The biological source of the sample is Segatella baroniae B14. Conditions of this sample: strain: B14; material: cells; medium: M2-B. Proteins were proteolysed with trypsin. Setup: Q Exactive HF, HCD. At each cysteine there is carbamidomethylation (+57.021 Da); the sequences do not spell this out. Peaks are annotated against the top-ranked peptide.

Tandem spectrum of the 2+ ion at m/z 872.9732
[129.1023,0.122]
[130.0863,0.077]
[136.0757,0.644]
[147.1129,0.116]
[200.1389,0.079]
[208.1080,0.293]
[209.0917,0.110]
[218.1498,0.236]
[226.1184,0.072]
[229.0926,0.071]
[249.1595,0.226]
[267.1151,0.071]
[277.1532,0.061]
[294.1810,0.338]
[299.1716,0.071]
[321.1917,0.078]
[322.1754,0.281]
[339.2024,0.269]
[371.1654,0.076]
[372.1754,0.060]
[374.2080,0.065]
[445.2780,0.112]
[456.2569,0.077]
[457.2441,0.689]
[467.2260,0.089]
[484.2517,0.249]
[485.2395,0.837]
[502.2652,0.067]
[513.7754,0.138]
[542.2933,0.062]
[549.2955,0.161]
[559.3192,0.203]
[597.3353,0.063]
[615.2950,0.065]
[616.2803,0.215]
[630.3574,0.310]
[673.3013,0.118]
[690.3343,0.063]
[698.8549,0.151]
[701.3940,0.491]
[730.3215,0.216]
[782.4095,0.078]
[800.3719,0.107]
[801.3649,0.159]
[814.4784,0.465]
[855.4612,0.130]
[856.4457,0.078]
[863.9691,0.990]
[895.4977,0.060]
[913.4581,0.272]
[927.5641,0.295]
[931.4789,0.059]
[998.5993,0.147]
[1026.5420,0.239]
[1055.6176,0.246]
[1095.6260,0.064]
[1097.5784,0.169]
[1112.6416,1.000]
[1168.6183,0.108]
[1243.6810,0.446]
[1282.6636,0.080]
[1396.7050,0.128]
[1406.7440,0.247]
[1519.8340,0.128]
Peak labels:
- 147.1129: y1
- 218.1498: y2
- 445.2780: y4
- 559.3192: y5
- 630.3574: y6
- 701.3940: y7
- 814.4784: y8
- 927.5641: y9
- 998.5993: y10
- 1055.6176: y11
- 1112.6416: y12
- 1243.6810: y13
- 1406.7440: y14
- 1519.8340: y15
- 226.1184: b2
- 339.2024: b3
- 502.2652: b4
- 690.3343: b6
- 931.4789: b9
- 129.1023: y1-H2O
- 130.0863: y1-NH3
- 200.1389: y2-H2O
- 542.2933: y5-NH3
- 208.1080: b2-H2O
- 209.0917: b2-NH3
- 321.1917: b3-H2O
- 322.1754: b3-NH3
- 484.2517: b4-H2O
- 485.2395: b4-NH3
- 615.2950: b5-H2O
- 616.2803: b5-NH3
- 673.3013: b6-NH3
- 730.3215: b7-NH3
- 800.3719: b8-H2O
- 801.3649: b8-NH3
- 913.4581: b9-H2O
- 1026.5420: b10-H2O
- 1097.5784: b11-H2O
- 1168.6183: b12-H2O
- 1282.6636: b13-H2O
- 1396.7050: b14-H2O
- 863.9691: parent-H2O(2+)
- 229.0926: internal NN
- 249.1595: internal IY-CO
- 277.1532: internal IY
- 299.1716: internal NIA
- 371.1654: internal AANN
- 374.2080: internal PIY
- 136.0757: imm Y
Likeliest peptide: QPIYMGGAIIAANNIAK, probability 99%
Elemental formula: C78H129N21O22S | Calculated monoisotopic mass: 1743.9342 Da | Intensity explained: 83% | Bond coverage: 14 of 16 | Source protein: Putative outer membrane efflux protein (PBR_2034, D8DWK0) | Organism: Segatella baroniae | Observed mass: 1743.932 Da | Stretches of unproven order: Q1-P2, N14-I15